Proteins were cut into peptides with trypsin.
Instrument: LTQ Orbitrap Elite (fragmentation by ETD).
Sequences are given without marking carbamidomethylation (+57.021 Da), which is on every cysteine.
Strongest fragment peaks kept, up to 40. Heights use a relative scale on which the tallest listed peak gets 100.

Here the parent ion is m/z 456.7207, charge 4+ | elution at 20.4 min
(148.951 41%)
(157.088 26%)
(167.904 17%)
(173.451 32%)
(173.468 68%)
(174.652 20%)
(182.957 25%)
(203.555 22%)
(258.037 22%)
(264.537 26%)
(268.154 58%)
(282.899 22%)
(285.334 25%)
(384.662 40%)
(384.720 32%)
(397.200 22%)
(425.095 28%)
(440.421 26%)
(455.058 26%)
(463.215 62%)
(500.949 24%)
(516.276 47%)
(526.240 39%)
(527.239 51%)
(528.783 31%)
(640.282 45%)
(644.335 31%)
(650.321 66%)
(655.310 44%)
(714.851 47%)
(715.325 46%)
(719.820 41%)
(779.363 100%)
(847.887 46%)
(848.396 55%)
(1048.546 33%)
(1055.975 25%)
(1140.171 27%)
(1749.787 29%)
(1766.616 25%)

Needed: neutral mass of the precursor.
With 1.00728 as the proton mass, (m/z − 1.00728) × 4 = 1822.854 Da.

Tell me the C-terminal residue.
The residue is lysine (K).

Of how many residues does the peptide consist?
Number of residues: 14.

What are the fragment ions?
{"z2": 268.154, "z3": 397.200, "z7²⁺": 463.215, "c4": 516.276, "z4": 526.240, "z8²⁺": 527.239, "c8²⁺": 528.783, "z5": 640.282, "c5": 644.335, "c10²⁺": 650.321, "z10²⁺": 655.310, "c11²⁺": 714.851, "z11²⁺": 719.820, "c12²⁺": 779.363, "c13²⁺": 847.887, "c13²⁺ iso1": 848.396}

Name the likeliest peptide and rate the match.
QQLEQQQRENEEHK (very strong, 99%)

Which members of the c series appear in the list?
c4, c5, c8, c10, c11, c12 and c13.